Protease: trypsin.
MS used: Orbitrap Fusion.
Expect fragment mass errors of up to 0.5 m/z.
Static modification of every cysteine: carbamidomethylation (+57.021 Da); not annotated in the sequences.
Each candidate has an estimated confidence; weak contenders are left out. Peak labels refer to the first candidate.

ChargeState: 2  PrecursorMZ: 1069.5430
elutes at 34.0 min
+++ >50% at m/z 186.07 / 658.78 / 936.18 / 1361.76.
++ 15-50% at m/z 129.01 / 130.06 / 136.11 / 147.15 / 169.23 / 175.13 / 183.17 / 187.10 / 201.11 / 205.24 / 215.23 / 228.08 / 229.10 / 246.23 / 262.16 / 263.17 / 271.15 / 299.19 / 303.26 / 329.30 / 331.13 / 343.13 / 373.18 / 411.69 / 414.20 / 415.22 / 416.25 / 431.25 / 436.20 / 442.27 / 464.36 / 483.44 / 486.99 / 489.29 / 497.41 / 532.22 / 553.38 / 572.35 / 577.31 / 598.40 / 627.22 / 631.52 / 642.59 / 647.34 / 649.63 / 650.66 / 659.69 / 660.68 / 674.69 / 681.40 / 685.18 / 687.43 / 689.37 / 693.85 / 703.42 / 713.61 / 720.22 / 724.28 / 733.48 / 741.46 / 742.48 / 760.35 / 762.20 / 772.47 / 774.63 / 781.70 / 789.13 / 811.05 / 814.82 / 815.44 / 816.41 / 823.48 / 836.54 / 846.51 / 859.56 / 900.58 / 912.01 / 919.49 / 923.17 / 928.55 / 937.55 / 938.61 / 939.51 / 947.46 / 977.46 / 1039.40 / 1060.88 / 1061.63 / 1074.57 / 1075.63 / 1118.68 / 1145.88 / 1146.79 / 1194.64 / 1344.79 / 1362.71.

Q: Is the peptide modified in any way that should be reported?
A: Negative.

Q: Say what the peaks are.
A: y13 1361.76 | b2 186.07 | p-18^2 1060.88 | y9 937.55 | y3 303.26 | y4 416.25 | y2 246.23 | y9 13C 938.61 | y2-18 228.08 | y6 572.35 | y10 1074.57 | y1 147.15 | Imm-Y 136.11 | y9-18 919.49 | y8 836.54 | a3 271.15 | y13^2 681.40 | y13 13C 1362.71 | b4 414.20 | b6-17 647.34 | b5 577.31 | b7-17 760.35 | b3 299.19

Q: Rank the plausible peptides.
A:
1) ANIDYSISEAHTTYGVIGVK (prob. 0.99)

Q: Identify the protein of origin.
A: Small ribosomal subunit protein uS3 (rpsC, P57585), residues 180 to 199.

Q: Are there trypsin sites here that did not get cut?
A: No, none.